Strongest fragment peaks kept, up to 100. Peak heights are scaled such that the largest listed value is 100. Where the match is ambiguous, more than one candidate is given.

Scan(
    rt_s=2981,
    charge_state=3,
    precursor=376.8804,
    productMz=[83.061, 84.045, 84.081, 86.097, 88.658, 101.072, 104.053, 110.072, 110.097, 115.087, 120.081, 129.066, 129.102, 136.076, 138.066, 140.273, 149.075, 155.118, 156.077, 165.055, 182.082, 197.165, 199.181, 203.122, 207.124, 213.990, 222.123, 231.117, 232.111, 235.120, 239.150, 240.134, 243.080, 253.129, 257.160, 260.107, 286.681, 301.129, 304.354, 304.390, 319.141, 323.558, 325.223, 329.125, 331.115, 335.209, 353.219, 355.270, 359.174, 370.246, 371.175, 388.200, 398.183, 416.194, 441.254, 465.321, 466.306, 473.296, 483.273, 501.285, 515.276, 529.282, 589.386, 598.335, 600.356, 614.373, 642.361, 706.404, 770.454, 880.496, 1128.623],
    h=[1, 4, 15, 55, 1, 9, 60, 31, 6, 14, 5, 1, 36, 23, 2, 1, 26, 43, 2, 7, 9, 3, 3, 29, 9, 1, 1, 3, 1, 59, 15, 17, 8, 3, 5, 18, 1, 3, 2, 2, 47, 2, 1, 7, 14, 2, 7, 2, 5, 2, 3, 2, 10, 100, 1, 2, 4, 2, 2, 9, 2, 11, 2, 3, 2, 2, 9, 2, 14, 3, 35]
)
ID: VMQKIIPHY
Probability correct: 99%
Modified residues: none
Elemental formula: C53H85N13O12S
Precursor error: +2.9 ppm
Share of listed intensity explained: 69%
Backbone bonds with an ion: 8 of 8
Protein match: Transmembrane protein 161B (TMEM161B, Q8NDZ6)
Residues: 17-25
Organism: Homo sapiens
Neutral mass: 1127.619 Da
Residues the ladder does not order: none
Annotation:
ion	m/z
y3	416.194
M immonium	104.053
PH internal	235.120
L/I immonium	86.097
y2	319.141
prec	1128.623
H immonium	110.072
a2	203.122
Y immonium	136.076
MQ internal	260.107
K-NH3 immonium	84.081
y6	770.454
y4	529.282
y3-H2O	398.183
y1	182.082
Q immonium	101.072
y5	642.361
PH-CO internal	207.124
MQKI internal	501.285
QK internal	257.160
b3	359.174
Q-NH3 immonium	84.045
b2	231.117
y2-H2O	301.129
MQK internal	388.200
QKI internal	370.246
b5	600.356
KII internal	355.270
y8(2+)	515.276
MQ-CO internal	232.111
y7-NH3(2+)	441.254

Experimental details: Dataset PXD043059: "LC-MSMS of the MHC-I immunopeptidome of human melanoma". The sample is from Homo sapiens. Conditions of this sample: extract: MHC class I immunoprecipitated peptides. Proteolytic digestion was not part of the sample preparation. The peptides were measured on orbitrap.